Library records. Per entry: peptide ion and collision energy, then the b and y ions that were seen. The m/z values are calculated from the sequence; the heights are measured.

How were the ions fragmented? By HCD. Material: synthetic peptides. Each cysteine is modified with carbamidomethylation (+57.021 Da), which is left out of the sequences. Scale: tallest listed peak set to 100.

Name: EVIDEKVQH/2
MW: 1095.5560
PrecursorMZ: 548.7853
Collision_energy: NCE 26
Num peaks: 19
156.08 61 y1
229.12 73 b2
284.14 9 y2
320.67 10 y5(2+)
342.20 8 b3
378.19 15 y6(2+)
383.20 15 y3
434.73 100 y7(2+)
457.23 6 b4
484.26 18 y8(2+)
511.30 18 y4
586.27 3 b5
640.34 32 y5
714.37 4 b6
755.37 89 y6
813.44 8 b7
868.45 95 y7
941.49 24 b8
967.52 2 y8

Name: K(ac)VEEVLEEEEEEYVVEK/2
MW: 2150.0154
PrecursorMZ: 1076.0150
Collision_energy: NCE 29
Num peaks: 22
147.11 14 y1
270.18 100 b2
276.16 28 y2
375.22 44 y3
399.22 67 b3
474.29 30 y4
528.27 86 b4
627.33 45 b5
637.36 34 y5
693.32 3 b11(2+)
740.42 13 b6
766.40 17 y6
869.46 10 b7
895.44 14 y7
998.50 8 b8
1024.48 20 y8
1153.53 26 y9
1282.57 42 y10
1411.61 52 y11
1524.70 48 y12
1623.76 13 y13
1881.85 13 y15

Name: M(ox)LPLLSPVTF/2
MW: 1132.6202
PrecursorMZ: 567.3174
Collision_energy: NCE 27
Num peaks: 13
166.09 60 y1
261.13 24 b2
267.13 100 y2
358.18 3 b3
463.26 23 y4
471.26 17 b4
550.29 16 y5
584.35 23 b5
671.38 38 b6
768.43 6 b7
867.50 28 b8
873.51 8 y8
968.55 10 b9

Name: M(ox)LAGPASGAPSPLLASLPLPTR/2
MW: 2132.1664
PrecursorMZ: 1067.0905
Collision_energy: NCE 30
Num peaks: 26
175.12 2 y1
261.13 25 b2
332.16 17 b3
373.22 15 y3
389.19 5 b4
557.28 5 b6
583.36 35 y5
644.31 6 b7
696.44 6 y6
701.33 4 b8
772.37 12 b9
783.47 12 y7
854.51 13 y8
873.00 7 y18(2+)
901.51 5 y19(2+)
956.45 2 b11
967.59 9 y9
1177.73 17 y11
1264.76 5 y12
1361.82 100 y13
1432.85 10 y14
1489.87 23 y15
1576.91 12 y16
1745.00 5 y18
1802.02 6 y19
1873.05 2 y20

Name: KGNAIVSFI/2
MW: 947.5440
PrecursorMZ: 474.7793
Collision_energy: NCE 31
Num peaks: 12
132.10 100 y1
186.12 5 b2
242.65 4 b5(2+)
279.17 46 y2
300.17 6 b3
335.70 4 b7(2+)
366.20 5 y3
371.20 17 b4
484.29 45 b5
583.36 42 b6
670.39 63 b7
817.46 43 b8

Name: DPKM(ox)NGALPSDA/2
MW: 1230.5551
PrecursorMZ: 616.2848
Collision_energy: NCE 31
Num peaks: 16
205.08 8 y2
213.09 2 b2
292.11 10 y3
330.14 1 b6(2+)
341.18 3 b3
365.66 3 b7(2+)
389.17 100 y4
422.21 2 b8(2+)
470.73 1 b9(2+)
488.22 2 b4
502.25 8 y5
571.76 2 b11(2+)
659.28 2 b6
730.32 15 b7
744.35 2 y8
843.40 43 b8

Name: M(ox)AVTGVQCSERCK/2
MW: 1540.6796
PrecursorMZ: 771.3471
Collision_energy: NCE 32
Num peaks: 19
219.08 43 b2
318.15 46 b3
419.20 23 b4
463.24 10 y3
476.22 7 b5
562.25 16 y9(2+)
575.29 11 b6
612.78 23 y10(2+)
662.31 24 y11(2+)
679.32 8 y5
697.83 8 y12(2+)
839.35 20 y6
967.41 40 y7
1066.48 11 y8
1079.45 10 b10
1123.50 100 y9
1224.55 88 y10
1323.61 16 y11
1394.65 4 y12